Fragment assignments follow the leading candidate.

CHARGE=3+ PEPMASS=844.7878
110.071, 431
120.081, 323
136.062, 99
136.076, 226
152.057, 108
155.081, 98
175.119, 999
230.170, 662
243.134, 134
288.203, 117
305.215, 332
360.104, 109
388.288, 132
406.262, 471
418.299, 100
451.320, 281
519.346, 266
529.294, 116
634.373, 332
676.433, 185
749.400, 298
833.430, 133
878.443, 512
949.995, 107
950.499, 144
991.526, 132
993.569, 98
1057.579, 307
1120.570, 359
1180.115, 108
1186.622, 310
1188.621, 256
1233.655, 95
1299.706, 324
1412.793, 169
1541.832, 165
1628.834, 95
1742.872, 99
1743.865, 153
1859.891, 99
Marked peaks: y1 +R (175.119) | y6 (1057.579) | y6(2+) (529.294) | y7 +E (1186.622) | y8 +I (1299.706) | y9 +I (1412.793) | y10 +E (1541.832) | y13(2+) +DEL (949.995) | b1 +(tmtpro)-T (406.262) | b2 +L (519.346) | b3 +N(deam) (634.373) | b4 +D (749.400) | b5 +E (878.443) | b6 +L (991.526) | b7 +E (1120.570) | b8 +I (1233.655) | EL internal (243.134) | N(deam)DE internal (360.104) | imm F (120.081) | whole tag (305.215) | y13(2+) isotope (950.499)
Proposed sequence: (tmtpro)-TLN(deam)DELEIIEGMK(tmtpro)FDR
Match probability: 0.99
Molecular formula: C99[13C]14H184N22[15N]4O36S | Calculated mass: 2531.3438 Da | Precursor mass error: -0.9 ppm | Share of listed intensity explained: 63% | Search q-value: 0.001 | Protein's organism: Homo sapiens | Measured neutral mass: 2531.342 Da | Order not fixed by the main ion series: G11-D15

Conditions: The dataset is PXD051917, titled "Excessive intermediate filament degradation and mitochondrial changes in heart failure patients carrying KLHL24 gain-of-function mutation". Sample species: Homo sapiens. Cardiomyocytes were lysed in SDS, reduced, alkylated, digested with trypsin, labelled with TMTpro, pooled and split into 20 high-pH fractions. FFPE heart tissue was digested label-free. Both were run on nanoLC C18 with Orbitrap Exploris 480 DDA. Enzyme: trypsin. The spectra come from Orbitrap Exploris 480, and fragmentation was by HCD.